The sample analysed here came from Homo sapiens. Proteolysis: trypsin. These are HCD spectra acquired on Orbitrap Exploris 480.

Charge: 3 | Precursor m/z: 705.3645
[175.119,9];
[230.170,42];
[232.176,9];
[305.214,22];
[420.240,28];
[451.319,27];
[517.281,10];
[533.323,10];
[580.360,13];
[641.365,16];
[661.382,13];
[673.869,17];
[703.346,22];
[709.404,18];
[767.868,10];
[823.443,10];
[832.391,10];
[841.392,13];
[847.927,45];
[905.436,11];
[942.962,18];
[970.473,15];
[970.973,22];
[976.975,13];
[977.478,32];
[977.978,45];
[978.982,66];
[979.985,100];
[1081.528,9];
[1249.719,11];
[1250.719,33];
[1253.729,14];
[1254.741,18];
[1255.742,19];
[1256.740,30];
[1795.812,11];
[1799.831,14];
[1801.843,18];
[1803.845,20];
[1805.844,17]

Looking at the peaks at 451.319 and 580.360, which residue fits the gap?
Here the gap is 129.041, a match for glutamate (E) with its residue mass of 129.043.

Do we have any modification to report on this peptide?
Yes. Modification list: a TMTpro tag on the N-terminus, deamidation on Q8 and a TMTpro tag on K12.

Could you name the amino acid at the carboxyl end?
K (lysine).

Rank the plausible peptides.
[TMTpro]-DLQTRDEQ[Deamidated]NEEK[TMTpro] (confidence 85%); [TMTpro]-DLQTRDEQN[Deamidated]EEK[TMTpro] (confidence 10%)
These differ only in where the modification sits.

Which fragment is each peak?
m/z 305.21: tag ion
m/z 420.24: b1
m/z 451.32: y1
m/z 517.28: b6++
m/z 533.32: b2
m/z 580.36: y2
m/z 661.38: b3
m/z 703.35: b9++
m/z 709.40: y3
m/z 767.87: b10++
m/z 823.44: y4
m/z 832.39: b11++
m/z 847.93: y11++
m/z 1081.53: y6

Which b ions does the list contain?
b1, b2, b3, b6, b9, b10 and b11.

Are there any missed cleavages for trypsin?
1 skipped, after R5.